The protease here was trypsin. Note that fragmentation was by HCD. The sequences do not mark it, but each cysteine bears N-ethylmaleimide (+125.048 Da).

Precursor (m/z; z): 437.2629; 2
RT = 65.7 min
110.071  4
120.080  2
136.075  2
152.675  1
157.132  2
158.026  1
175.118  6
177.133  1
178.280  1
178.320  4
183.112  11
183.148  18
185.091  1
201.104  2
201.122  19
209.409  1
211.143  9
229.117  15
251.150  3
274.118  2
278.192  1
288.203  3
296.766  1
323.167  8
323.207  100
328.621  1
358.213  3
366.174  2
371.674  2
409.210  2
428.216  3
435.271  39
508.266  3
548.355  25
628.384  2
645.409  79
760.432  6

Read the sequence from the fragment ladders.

Converting the precursor at m/z 437.2629 (2+) to neutral mass gives 872.511 Da.

From the C-terminus, the y series, with water plus one proton (19.018) as its origin:
y1 175.118: +156.100 = R
y2 288.203: +113.085 = L/I
y3 435.271: +147.068 = F
y4 548.355: +113.084 = L/I
y5 645.409: +97.054 = P
y6 760.432: +115.023 = D
The last y ion falls 113.09 short of MH+, which corresponds to L/I

The matching sequence is LDPLFIR, which has a calculated mass of 872.512 Da. These steps cannot tell L from I.

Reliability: 0.99
Peaks accounted for: 175.118 y1 | 288.203 y2 | 435.271 y3 | 548.355 y4 | 645.409 y5 | 323.207 y5^2 | 760.432 y6 | 229.117 b2 | 628.384 y5-NH3 | 201.122 a2 | 183.148 internal PL-CO | 211.143 internal PL | 358.213 internal PLF | 120.080 imm(F)